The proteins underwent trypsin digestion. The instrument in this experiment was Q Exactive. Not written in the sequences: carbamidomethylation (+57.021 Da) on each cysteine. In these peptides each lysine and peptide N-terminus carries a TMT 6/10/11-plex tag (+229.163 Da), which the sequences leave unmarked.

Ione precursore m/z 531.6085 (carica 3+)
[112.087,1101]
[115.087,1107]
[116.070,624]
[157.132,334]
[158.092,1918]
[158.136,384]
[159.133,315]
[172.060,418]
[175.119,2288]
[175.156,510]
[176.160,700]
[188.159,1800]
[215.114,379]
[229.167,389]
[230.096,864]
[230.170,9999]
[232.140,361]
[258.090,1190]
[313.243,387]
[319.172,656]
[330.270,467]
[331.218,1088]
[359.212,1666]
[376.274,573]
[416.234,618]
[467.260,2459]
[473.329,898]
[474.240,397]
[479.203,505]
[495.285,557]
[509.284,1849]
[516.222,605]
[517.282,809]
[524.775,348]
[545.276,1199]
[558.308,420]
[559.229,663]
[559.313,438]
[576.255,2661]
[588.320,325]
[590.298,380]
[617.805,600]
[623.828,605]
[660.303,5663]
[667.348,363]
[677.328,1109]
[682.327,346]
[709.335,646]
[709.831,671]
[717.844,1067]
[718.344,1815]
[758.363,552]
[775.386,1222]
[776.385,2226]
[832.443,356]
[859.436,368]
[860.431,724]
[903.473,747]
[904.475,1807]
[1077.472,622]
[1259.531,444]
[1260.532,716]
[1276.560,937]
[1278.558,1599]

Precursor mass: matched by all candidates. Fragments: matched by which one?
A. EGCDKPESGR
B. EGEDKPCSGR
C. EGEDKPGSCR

B - EGEDKPCSGR. b and y ions that find a matching peak: 10 for A, 13 for B and 11 for C.

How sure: very strong
Peak labels: 175.119 is y1 +R | 232.140 is y2 +G | 319.172 is y3 +S | 479.203 is y4 +C | 576.255 is y5 +P | 467.260 is y6^2+ +K | 524.775 is y7^2+ +D | 617.805 is y9^2+ +GE | 359.212 is b1 +E | 416.234 is b2 +G | 545.276 is b3 +E | 660.303 is b4 +D | 509.284 is b5^2+ +K | 158.092 is y1-17 | 215.114 is y2-17 | 559.229 is y5-17 | 331.218 is a1 | 517.282 is a3 | 112.087 is Imm-R-17 | 230.170 is tag ion